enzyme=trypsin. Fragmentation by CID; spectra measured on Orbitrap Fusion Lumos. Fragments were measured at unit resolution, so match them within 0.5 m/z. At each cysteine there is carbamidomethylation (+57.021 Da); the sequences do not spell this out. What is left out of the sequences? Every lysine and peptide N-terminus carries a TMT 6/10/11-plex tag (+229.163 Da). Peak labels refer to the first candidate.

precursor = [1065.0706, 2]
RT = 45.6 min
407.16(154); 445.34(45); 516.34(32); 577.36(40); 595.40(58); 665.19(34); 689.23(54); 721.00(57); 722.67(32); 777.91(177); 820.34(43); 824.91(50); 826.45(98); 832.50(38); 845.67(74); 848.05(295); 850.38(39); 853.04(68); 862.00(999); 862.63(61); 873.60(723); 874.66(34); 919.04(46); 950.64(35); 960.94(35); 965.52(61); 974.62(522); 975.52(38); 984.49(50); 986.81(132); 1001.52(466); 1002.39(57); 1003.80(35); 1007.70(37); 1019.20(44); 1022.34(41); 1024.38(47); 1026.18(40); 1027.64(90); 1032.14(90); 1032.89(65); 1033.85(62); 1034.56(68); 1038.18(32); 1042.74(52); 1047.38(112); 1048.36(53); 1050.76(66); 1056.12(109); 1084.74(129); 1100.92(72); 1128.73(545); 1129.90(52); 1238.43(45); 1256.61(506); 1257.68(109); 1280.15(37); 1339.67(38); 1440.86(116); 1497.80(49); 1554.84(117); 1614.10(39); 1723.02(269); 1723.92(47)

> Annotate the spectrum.
407.16 → y3
689.23 → y7
1001.52 → y11
1256.61 → y14
445.34 → b2
516.34 → b3
873.60 → b4
1027.64 → b6
1128.73 → b7
1339.67 → b10
1440.86 → b11
1497.80 → b12
1554.84 → b13
777.91 → b13(2+)
826.45 → b14(2+)
1723.02 → b15
862.00 → b15(2+)
974.62 → b17(2+)
984.49 → y11-NH3
845.67 → a4
1056.12 → parent-H2O(2+)
874.66 → b4 M+1
1002.39 → y11 M+1
1129.90 → b7 M+1
1257.68 → y14 M+1
1723.92 → b15 M+1

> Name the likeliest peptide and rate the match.
SQAKPGTPGGTGGPAPQY (0.99)

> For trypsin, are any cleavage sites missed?
Missed cleavages: none.

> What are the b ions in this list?
b2, b3, b4, b6, b7, b10, b11, b12, b13, b14, b15 and b17.

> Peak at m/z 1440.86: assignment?
Ion b11 is the peak at m/z 1440.86: the first 11 residues (SQAKPGTPGGT), charge 1+.

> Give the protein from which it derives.
Ephrin type-B receptor 4 (EPHB4, P54760), residues 970 to 987.